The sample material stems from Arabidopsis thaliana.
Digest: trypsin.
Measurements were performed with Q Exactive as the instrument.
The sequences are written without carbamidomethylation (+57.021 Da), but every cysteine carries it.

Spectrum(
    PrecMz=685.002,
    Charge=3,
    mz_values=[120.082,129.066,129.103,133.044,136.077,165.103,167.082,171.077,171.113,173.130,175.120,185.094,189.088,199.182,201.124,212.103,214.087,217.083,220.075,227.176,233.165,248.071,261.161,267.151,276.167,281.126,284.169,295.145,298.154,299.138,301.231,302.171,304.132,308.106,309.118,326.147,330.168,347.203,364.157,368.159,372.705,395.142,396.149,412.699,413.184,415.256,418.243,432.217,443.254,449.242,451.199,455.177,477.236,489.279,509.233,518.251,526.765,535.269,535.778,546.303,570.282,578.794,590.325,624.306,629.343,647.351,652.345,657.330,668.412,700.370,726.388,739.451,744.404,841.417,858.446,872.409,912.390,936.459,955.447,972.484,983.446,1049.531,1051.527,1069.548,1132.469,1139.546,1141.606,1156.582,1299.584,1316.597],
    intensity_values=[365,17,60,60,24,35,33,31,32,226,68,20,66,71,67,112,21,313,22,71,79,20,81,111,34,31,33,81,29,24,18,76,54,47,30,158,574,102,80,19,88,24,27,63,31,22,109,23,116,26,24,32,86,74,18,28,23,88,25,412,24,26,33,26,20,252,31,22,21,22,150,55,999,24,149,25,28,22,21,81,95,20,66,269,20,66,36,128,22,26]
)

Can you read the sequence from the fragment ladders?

Precursor record: m/z 685.002 | charge 3+ | neutral mass 2051.984 Da.

In the y series, reading runs from the C-terminus and begins at water plus a proton (19.018):
y1 175.120: +156.102 = R
y2 276.167: +101.047 = T
y3 347.203: +71.036 = A
y4 418.243: +71.040 = A
y5 489.279: +71.036 = A
y6 546.303: +57.024 = G
y7 647.351: +101.048 = T
y8 744.404: +97.053 = P
y9 858.446: +114.042 = N
y10 972.484: +114.038 = N
y11 1069.548: +97.064 = P
y12 1156.582: +87.034 = S
y13 1316.597: +160.015 = C(+57.02)
Going from the last y ion to the whole peptide (MH+): 736.39 = an open gap

The b ions, taken from the N-terminus, build up from a proton (1.007):
b2 217.083: +216.076 = perhaps D + T, or E + S (order unknown)
b3 330.168: +113.085 = L/I
b4 443.254: +113.086 = L/I
b5 590.325: +147.071 = F

From b 590.325, y 1316.597 and the neutral mass: 147.08 = F

Result: <216.076>LLFFCSPNNPTGAAATR, incomplete where a mass is shown. Any L could be I.

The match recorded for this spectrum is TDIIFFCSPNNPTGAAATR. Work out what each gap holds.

- TD: calculated 216.075, observed 216.076
Whole peptide: calculated 2051.973 Da, measured 2051.984.

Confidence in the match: confident, 99%
Marked peaks:
m/z 120.082: F immonium
m/z 129.066: GA internal
m/z 133.044: C(cam) immonium
m/z 165.103: y3-H2O(2+)
m/z 167.082: SP-H2O internal
m/z 175.120: y1
m/z 185.094: SP internal
m/z 189.088: a2
m/z 199.182: II-CO internal
m/z 212.103: PN internal
m/z 217.083: b2
m/z 220.075: CS-CO internal
m/z 227.176: II internal
m/z 233.165: IF-CO internal
m/z 248.071: CS internal
m/z 261.161: IF internal
m/z 267.151: FF-CO internal
m/z 276.167: y2
m/z 281.126: SPN-H2O internal
m/z 295.145: FF internal
m/z 299.138: SPN internal
m/z 302.171: a3
m/z 308.106: FC internal
m/z 326.147: PNN internal
m/z 330.168: b3
m/z 347.203: y3
m/z 372.705: y8(2+)
m/z 395.142: FCS internal
m/z 415.256: a4
m/z 418.243: y4
m/z 443.254: b4
m/z 455.177: FFC internal
m/z 489.279: y5
m/z 526.765: y11-NH3(2+)
m/z 535.269: y11(2+)
m/z 546.303: y6
m/z 570.282: y12-NH3(2+)
m/z 578.794: y12(2+)
m/z 590.325: b5
m/z 629.343: y7-H2O
m/z 647.351: y7
m/z 726.388: y8-H2O
m/z 744.404: y8
m/z 841.417: y9-NH3
m/z 858.446: y9
m/z 955.447: y10-NH3
m/z 972.484: y10
m/z 1051.527: y11-H2O
m/z 1069.548: y11
m/z 1139.546: y12-NH3
m/z 1156.582: y12
m/z 1299.584: y13-NH3
m/z 1316.597: y13